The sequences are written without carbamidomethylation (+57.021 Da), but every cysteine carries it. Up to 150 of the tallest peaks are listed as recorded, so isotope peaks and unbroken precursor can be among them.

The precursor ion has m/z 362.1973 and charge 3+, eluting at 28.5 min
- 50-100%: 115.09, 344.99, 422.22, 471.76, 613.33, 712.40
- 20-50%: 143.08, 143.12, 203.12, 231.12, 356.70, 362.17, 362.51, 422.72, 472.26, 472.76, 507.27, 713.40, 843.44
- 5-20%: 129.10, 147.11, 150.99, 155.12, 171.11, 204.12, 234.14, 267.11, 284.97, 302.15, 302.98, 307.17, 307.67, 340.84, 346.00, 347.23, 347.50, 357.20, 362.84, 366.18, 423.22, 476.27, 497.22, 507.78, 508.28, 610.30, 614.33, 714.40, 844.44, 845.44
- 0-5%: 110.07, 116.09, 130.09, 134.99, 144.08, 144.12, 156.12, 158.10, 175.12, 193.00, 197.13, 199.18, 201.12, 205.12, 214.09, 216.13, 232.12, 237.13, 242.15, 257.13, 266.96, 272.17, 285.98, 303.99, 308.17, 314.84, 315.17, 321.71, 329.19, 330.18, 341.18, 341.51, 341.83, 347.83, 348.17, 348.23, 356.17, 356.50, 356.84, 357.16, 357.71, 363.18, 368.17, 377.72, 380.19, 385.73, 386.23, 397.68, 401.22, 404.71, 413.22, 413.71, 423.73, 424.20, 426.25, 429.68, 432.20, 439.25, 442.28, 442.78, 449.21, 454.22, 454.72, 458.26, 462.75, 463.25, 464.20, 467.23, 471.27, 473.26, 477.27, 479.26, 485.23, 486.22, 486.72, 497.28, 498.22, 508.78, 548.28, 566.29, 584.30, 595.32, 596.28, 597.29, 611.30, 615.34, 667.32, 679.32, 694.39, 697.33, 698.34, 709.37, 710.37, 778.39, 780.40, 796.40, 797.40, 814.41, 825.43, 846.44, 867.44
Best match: AAVMVHQ[Deamidated]LSK
Confidence in the match: 99%
Next best: none
Modified residues: deamidation on Q7
Formula: C47H81N13O14S
Precursor mass error: -4.2 ppm
Intensity explained: 72%
Cleavages seen: 9 of 9
Organism: Homo sapiens
Observed mass: 1083.570 Da
Peak identities: immonium H 110.07, a(2) 115.09, a(2) 13C 116.09, y(1)-H2O 129.10, y(1)-NH3 130.09, b(2) 143.08, internal AV-CO 143.12, b(2) 13C 144.08, internal AV-CO 13C 144.12, y(1) 147.11, internal AV 171.11, internal LS 201.12, internal VM-CO 203.12, internal VM-CO 13C 204.12, y(2)-H2O 216.13, internal VM 231.12, internal VM 13C 232.12, y(2) 234.14, internal VH 237.13, b(3) 242.15, internal HQ[Deamidated] 267.11, internal AVM 302.15, y(5)²⁺ 307.17, y(5)²⁺ 13C 307.67, y(8)³⁺ 314.84, y(8)³⁺ 13C 315.17, internal VMV 330.18, y(3) 347.23, y(6)²⁺ 356.70, y(6)²⁺ 13C 357.20, y(6)²⁺ 13C2 357.71, internal VHQ[Deamidated] 366.18, internal MVH 368.17, internal HQ[Deamidated]L 380.19, internal AVMV 401.22, y(7)-H2O²⁺ 413.22, y(7)-NH3²⁺ 413.71, y(7)²⁺ 422.22, y(7)²⁺ 13C 422.72, y(7)²⁺ 13C2 423.22, y(7)²⁺ 13C3 423.73, y(4)-H2O 458.26, y(8)-H2O²⁺ 462.75, y(8)-H2O²⁺ 13C 463.25, y(8)²⁺ 471.76, y(8)²⁺ 13C 472.26, y(8)²⁺ 13C2 472.76, y(8)²⁺ 13C3 473.26, y(4) 476.27, y(4) 13C 477.27, internal VHQ[Deamidated]L 479.26, internal MVHQ[Deamidated] 497.22, internal MVHQ[Deamidated] 13C 498.22, y(9)²⁺ 507.27, y(9)²⁺ 13C 507.78, y(9)²⁺ 13C2 508.28, y(9)²⁺ 13C3 508.78, y(5)-H2O 595.32, y(5) 613.33, y(5) 13C 614.33, y(5) 13C2 615.34, y(6)-H2O 694.39, y(6) 712.40, y(6) 13C 713.40, y(6) 13C2 714.40, y(7)-H2O 825.43, y(7) 843.44, y(7) 13C 844.44, y(7) 13C2 845.44, y(7) 13C3 846.44

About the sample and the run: The sample comes from Homo sapiens. The peptides come from proteins digested with trypsin. The fragmentation method was HCD.